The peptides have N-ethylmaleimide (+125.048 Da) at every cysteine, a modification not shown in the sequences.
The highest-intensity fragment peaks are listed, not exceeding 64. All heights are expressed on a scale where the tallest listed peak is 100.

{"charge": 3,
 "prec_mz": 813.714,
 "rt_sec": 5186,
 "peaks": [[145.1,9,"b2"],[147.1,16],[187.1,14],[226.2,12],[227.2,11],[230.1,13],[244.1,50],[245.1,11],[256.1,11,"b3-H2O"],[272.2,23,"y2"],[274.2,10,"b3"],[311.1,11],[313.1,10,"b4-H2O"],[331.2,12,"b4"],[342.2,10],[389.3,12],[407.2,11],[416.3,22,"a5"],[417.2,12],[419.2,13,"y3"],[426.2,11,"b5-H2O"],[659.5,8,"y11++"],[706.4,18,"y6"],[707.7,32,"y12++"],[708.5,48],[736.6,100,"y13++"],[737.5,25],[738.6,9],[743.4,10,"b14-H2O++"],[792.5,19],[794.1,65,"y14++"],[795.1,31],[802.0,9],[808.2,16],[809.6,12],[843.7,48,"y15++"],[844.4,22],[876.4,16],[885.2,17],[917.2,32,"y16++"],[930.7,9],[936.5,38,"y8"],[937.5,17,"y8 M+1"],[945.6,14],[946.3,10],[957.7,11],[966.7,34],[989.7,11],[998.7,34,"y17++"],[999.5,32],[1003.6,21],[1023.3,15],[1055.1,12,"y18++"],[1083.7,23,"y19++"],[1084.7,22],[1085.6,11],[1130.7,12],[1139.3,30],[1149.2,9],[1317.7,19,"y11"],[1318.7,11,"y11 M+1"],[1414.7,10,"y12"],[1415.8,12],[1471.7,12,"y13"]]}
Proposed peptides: {"GSEGLYM(+15.99)VN(+0.98)GPPHFTESTVFPR": "fairly confident, 90%"}
Mods: oxidation on M7 and deamidation on N9
Chemical formula: C109H159N27O35S
Intensity explained: 48%
Bonds covered: 14 of 21

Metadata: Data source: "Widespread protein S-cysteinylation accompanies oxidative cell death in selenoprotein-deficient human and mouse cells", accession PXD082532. The study covers Homo sapiens and Mus musculus. Recorded for this sample: extract: in-gel tryptic digest. Enzymatic digestion was performed using trypsin. Which instrument and fragmentation? Orbitrap Fusion Lumos and HCD. Fragment tolerance: 0.5 m/z.